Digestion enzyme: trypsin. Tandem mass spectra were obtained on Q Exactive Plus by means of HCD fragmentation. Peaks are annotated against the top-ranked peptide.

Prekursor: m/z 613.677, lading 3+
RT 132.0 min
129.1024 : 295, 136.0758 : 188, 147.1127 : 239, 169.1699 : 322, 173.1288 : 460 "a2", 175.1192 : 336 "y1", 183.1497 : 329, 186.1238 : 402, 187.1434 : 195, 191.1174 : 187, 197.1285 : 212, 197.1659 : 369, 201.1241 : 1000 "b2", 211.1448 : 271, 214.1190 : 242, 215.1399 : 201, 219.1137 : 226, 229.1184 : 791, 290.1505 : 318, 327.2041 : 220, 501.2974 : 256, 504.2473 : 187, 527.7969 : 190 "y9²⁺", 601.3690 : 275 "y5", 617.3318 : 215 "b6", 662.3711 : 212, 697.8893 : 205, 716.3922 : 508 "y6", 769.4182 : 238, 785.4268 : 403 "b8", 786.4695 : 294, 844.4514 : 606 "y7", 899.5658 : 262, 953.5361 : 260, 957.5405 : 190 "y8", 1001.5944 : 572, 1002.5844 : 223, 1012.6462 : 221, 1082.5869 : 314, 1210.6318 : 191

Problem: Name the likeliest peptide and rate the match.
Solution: {"LSGIM(ox)VPAPIQDLEALR": 0.99}